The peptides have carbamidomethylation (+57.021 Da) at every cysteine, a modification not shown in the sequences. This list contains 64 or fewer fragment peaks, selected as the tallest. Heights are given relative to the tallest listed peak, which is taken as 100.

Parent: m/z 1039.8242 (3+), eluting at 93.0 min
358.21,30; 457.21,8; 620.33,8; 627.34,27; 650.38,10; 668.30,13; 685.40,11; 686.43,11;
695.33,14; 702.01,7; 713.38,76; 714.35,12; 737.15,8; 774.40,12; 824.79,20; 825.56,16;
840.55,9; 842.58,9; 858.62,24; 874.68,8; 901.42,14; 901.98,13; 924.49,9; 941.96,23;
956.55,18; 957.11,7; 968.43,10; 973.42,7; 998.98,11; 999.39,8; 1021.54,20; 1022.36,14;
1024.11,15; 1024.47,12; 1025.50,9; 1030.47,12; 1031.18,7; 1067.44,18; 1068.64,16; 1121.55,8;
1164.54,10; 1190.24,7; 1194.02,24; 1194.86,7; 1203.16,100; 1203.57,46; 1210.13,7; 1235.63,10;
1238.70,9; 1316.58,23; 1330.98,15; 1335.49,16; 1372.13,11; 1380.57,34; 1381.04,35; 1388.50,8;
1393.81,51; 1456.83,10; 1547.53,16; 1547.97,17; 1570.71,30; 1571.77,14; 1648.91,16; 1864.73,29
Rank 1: VVETGQVPPTINYATPDPDCDLDYVPNK, 90%
PTMs: only the fixed ones; Chemical formula: C137H209N33O48S; Calculated mass: 3116.4648 Da; Mass error: -4.5 ppm; Cleavages seen: 11 of 27; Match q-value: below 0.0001; Source protein: 3-oxoacyl-[acyl-carrier-protein] synthase (AB1Y20_011575, A0AB34IGA7); Protein's organism: Prymnesium parvum; Order not fixed by the main ion series: V1-G5, Q6-V7, P8-I11, Y13-A14, P16-D17, D19-D23, P26-K28
What each peak is: 358.21 y(3), 457.21 y(4), 620.33 y(5), 668.30 y(11) 2+, 685.40 a(7), 695.33 b(7)-H2O, 713.38 b(7), 714.35 b(7) 13C, 774.40 y(13) 2+, 824.79 y(14) 2+, 941.96 y(16) 2+, 998.98 y(17) 2+, 1121.55 b(11), 1194.02 y(21)-H2O 2+, 1203.16 y(21) 2+, 1235.63 b(12), 1238.70 y(10), 1316.58 y(23) 2+, 1330.98 b(24) 2+, 1335.49 y(11), 1381.04 b(25) 2+, 1547.53 y(13), 1570.71 b(15), 1571.77 b(15) 13C, 1648.91 y(14)

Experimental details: The sample originates from Prymnesium parvum. Sample details: strain: 12B1; material: lyophilized cell pellet; extract: tryptic peptides (urea/SDS lysate). Digestion of the proteins employed trypsin. Fragmentation: CID; instrument: Orbitrap Fusion. Fragment m/z values are accurate only to about 0.5.